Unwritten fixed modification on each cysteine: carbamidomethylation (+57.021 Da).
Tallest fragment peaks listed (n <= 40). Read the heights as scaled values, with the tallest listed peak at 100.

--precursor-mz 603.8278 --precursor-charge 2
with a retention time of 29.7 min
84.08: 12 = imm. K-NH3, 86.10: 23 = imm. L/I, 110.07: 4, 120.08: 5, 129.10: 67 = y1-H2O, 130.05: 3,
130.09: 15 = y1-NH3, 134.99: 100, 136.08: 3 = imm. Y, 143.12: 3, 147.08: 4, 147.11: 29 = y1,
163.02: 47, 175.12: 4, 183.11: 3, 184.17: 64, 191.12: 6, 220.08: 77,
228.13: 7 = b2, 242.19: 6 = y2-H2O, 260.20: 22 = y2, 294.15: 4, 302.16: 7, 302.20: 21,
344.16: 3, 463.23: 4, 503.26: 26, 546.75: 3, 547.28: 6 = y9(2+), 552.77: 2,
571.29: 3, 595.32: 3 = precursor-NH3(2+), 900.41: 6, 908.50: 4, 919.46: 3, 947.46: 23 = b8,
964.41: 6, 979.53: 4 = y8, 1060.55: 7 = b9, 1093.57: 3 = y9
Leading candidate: LNAYREAELK
Confidence: 99%
Also possible: none
Monoisotopic mass: 1205.6404 Da | Protein match: Light harvesting complex protein (LHCP23, D7G8V9)

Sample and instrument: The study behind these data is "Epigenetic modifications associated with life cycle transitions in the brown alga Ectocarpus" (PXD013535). Organism of origin: Ectocarpus siliculosus. Experimental condition: strain: Ec32; material: histones from isolated nuclei; extract: acid-extracted histones, SDS-PAGE gel band, protease digest. The peptides result from digestion with trypsin. Instrument: Q Exactive HF-X (fragmentation by HCD).